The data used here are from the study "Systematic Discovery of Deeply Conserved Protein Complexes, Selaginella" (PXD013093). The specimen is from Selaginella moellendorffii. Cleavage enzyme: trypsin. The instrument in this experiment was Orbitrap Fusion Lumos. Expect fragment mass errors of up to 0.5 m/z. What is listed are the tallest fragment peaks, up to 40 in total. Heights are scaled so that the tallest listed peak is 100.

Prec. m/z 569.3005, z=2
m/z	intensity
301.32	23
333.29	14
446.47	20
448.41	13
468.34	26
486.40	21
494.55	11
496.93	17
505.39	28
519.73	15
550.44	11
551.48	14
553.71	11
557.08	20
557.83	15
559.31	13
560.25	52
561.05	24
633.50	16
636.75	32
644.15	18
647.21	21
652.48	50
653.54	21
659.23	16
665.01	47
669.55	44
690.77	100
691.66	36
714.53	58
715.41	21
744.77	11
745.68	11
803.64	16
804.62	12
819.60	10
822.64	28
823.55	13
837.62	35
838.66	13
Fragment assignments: y3 = 301.32; y4 = 448.41; b5-H2O = 468.34; b5 = 486.40; y5 = 505.39; parent-H2O^2 = 560.25; b6 = 633.50; y6 = 652.48; y6 iso1 = 653.54; b8-H2O = 819.60; y8 = 822.64; y8 iso1 = 823.55; b8 = 837.62; b8 iso1 = 838.66
Sequence: SDLGLFGFPGK (0.99)
Formula: C54H80N12O15
Monoisotopic mass: 1136.5866 Da
Error: -0.1 ppm
Bond coverage: 5 of 10
Residues whose order the peaks leave open: S1-L3, G4-L5, P9-K11